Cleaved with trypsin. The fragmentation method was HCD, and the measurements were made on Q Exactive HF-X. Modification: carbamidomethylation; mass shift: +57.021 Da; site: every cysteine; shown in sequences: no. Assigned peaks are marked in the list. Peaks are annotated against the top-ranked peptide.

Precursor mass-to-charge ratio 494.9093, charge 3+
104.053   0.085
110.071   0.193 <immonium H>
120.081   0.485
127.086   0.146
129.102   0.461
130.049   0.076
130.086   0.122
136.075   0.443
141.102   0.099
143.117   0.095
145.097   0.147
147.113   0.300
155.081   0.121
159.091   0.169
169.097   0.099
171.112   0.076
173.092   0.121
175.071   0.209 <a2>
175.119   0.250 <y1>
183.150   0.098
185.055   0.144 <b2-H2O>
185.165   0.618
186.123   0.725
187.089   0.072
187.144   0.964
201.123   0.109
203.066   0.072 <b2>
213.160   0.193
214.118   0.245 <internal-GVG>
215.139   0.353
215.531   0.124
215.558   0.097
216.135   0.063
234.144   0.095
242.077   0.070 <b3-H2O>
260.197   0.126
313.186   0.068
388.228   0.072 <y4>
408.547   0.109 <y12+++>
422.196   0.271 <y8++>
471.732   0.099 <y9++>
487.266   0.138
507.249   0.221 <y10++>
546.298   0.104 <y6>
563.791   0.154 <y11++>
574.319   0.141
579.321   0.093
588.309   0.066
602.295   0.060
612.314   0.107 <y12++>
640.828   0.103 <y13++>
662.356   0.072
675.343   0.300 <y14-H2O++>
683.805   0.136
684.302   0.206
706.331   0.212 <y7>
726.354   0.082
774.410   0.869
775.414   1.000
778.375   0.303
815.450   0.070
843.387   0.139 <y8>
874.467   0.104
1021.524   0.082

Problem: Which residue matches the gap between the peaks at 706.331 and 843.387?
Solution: Spacing 137.056 -> histidine (H), residue mass 137.059.

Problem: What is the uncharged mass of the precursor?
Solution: 1481.706 Da, from (m/z − 1.00728) × 3.

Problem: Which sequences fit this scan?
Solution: DSGPLAVHCSAGVGR
Confidence: 99%